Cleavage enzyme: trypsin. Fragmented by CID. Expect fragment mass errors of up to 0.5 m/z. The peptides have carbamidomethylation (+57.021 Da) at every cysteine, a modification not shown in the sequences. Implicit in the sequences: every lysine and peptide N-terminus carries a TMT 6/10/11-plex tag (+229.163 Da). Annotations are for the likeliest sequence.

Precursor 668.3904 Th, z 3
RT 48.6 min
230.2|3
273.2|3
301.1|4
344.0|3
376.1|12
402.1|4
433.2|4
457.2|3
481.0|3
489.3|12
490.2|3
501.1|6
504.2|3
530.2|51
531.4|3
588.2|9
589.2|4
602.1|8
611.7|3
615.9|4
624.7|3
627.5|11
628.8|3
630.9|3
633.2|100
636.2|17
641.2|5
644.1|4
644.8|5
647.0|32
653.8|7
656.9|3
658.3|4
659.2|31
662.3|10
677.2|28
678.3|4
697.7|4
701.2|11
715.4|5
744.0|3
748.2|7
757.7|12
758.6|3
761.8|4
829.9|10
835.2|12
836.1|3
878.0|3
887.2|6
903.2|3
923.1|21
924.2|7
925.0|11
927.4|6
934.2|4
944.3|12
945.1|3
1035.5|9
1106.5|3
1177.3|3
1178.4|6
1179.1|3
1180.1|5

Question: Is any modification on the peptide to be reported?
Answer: None.

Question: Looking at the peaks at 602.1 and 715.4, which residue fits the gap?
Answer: The residue mass of leucine or isoleucine (L/I) is 113.1, which matches the gap of 113.3.

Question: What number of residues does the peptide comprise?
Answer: The peptide is 13 residues long.

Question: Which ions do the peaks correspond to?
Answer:
- 530.2: y7 2+ or b7 2+
- 659.2: y9 2+
- 636.2: b9-NH3 2+ or b9-H2O 2+
- 376.1: y1
- 489.3: y2
- 944.3: b6
- 757.7: b11 2+
- 701.2: b10 2+
- 829.9: y12 2+
- 662.3: parent-H2O 3+
- 602.1: y3
- 644.8: b9 2+
- 715.4: y4
- 945.1: b6 isotope
- 490.2: y2 isotope

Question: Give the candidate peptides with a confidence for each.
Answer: DSVREQDQTLLLK
Match confidence: 0.99

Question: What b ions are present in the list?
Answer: b6, b9, b10 and b11.

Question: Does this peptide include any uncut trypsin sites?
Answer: The peptide has 1, after R4.

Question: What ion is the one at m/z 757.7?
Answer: m/z 757.7 is assigned as b11 2+, that is, the first 11 residues (DSVREQDQTLL), charge 2+.

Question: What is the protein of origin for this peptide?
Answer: CLIP-associating protein 1 (Clasp1, Q80TV8), residues 105 to 117.